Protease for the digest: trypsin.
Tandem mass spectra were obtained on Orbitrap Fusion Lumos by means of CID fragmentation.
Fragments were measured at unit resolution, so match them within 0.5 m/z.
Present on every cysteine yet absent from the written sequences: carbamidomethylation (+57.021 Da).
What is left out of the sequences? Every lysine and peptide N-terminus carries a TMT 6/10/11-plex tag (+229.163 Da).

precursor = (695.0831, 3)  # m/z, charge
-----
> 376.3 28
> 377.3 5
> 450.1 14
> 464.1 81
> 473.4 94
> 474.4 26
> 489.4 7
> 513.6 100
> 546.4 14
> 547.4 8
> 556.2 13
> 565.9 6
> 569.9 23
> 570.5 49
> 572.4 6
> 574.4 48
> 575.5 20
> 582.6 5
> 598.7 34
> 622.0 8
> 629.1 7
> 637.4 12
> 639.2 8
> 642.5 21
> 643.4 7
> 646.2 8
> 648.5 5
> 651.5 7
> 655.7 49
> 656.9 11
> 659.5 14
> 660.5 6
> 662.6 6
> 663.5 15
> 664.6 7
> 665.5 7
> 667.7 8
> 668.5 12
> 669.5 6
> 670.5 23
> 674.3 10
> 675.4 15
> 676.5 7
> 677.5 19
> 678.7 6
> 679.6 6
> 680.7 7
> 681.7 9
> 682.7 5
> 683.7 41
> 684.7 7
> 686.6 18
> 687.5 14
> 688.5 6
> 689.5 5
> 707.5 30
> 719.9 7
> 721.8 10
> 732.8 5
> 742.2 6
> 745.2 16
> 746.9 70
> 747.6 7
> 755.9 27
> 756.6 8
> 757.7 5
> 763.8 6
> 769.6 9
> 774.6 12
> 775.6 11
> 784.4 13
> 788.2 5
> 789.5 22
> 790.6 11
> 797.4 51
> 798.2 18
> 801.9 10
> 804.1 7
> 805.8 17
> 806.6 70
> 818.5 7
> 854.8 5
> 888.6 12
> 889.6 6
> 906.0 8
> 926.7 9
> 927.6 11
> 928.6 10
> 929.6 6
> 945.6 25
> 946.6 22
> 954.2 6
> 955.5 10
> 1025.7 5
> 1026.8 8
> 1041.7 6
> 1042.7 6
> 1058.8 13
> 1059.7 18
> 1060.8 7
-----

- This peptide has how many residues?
  15 residues long.

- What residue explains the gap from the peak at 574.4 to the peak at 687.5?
  The residue mass of leucine or isoleucine (L/I) is 113.1, which matches the gap of 113.1.

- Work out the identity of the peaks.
  376.3: y1 +K
473.4: y2 +P
574.4: y3 +T
687.5: y4 +L
774.6: y5 +S
888.6: y6 +N
945.6: y7 +G
1058.8: y8 +I
721.8: y11^2+ +FHV
642.5: b4
789.5: b5 +F
926.7: b6 +H
464.1: b6^2+
1025.7: b7 +V
513.6: b7^2+
569.9: b8^2+ +I
598.7: b9^2+ +G
655.7: b10^2+ +N
670.5: y4-NH3
756.6: y5-H2O
377.3: y1 isotope
474.4: y2 isotope
575.5: y3 isotope
643.4: b4 isotope
688.5: y4 isotope
757.7: y5-H2O isotope
790.6: b5 isotope
889.6: y6 isotope

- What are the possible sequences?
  {"GIIEFHVIGNSLTPK": "99%"}

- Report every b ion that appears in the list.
  b4, b5, b6, b7, b8, b9 and b10.

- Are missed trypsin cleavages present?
  Zero missed sites.